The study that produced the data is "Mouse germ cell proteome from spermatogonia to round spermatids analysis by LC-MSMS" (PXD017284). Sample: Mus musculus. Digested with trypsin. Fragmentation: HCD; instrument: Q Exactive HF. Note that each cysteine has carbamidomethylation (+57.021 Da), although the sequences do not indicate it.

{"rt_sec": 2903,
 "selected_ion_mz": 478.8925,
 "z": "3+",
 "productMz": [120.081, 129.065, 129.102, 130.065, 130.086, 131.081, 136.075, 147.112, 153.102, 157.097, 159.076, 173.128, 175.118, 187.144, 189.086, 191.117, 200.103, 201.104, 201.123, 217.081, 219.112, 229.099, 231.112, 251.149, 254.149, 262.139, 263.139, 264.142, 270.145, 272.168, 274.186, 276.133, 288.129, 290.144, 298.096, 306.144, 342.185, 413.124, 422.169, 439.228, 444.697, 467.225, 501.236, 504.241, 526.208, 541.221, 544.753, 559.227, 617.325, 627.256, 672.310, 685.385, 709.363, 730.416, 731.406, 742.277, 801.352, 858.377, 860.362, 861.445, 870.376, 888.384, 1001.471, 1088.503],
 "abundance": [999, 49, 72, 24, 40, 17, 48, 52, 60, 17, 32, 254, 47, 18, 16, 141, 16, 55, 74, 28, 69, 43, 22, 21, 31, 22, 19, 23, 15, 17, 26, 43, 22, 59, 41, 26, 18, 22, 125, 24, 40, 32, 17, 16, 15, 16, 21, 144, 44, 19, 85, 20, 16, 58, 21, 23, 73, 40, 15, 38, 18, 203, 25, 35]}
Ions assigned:
* 147.112 = y1 +K
* 262.139 = y2 +D
* 422.169 = y3 +C
* 559.227 = y4 +H
* 672.310 = y5 +L
* 801.352 = y6 +E
* 888.384 = y7 +S
* 444.697 = y7(2+)
* 1001.471 = y8 +L
* 501.236 = y8(2+)
* 1088.503 = y9 +S
* 544.753 = y9(2+)
* 129.065 = b2 +GA
* 276.133 = b3 +F
* 129.102 = y1-18
* 130.086 = y1-17
* 541.221 = y4-18
* 870.376 = y7-18
* 131.081 = AS-28 internal
* 159.076 = AS internal
* 173.128 = SL-28 internal
* 189.086 = SE-28 internal
* 191.117 = AF-28 internal
* 201.123 = SL internal
* 217.081 = SE internal
* 219.112 = AF internal
* 251.149 = LH internal
* 298.096 = HC internal
* 306.144 = FAS internal
* 413.124 = HCD internal
* 467.225 = SELH internal
* 526.208 = LHCD internal
* 120.081 = F immonium
Proposed peptide: GAFASLSELHCDK, 99%
PTMs: only the fixed ones | Molecular formula: C61H95N17O21S | Calculated mass: 1433.6609 Da | Precursor error: -3.6 ppm | Matched intensity: 76% | Bonds covered: 11 of 12